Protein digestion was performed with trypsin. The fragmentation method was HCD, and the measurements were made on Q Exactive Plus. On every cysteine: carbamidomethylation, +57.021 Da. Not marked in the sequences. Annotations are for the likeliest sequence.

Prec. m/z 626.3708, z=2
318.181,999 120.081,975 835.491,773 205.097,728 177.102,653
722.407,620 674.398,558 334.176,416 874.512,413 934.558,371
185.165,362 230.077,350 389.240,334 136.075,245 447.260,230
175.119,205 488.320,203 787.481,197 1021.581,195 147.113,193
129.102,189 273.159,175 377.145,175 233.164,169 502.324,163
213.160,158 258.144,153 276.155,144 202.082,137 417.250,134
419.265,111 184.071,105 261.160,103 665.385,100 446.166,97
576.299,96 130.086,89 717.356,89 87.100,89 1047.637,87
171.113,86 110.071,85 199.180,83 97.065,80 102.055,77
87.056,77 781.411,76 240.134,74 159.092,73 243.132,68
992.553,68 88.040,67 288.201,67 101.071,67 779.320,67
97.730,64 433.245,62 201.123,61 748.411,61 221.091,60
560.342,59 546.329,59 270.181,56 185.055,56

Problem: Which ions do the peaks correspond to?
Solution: 102.055 is E immonium; 120.081 is F immonium; 129.102 is y1-H2O; 130.086 is y1-NH3; 136.075 is Y immonium; 147.113 is y1; 171.113 is internal-IG; 177.102 is a2; 185.165 is internal-LV-CO; 205.097 is b2; 213.160 is internal-LV; 221.091 is internal-GY; 233.164 is internal-FL-CO; 243.132 is internal-LE; 258.144 is y2-H2O; 261.160 is internal-FL; 270.181 is internal-VIG; 276.155 is y2; 318.181 is b3; 334.176 is internal-IGY; 389.240 is y3; 417.250 is b4; 433.245 is internal-VIGY; 447.260 is internal-IGYL; 502.324 is y4; 665.385 is y5; 722.407 is y6; 835.491 is y7; 934.558 is y8; 1047.637 is y9

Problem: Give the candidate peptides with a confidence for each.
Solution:
1. GFLVIGYLLEK, secure, 99%
Further peaks fit a co-eluting peptide: NDFSIWSILR, charge 2, m/z 625.83; its peaks: 175.119 is y1; 230.077 is b2; 288.201 is y2; 377.145 is b3; 488.320 is y4; 674.398 is y5; 787.481 is y6; 874.512 is y7; 1021.581 is y8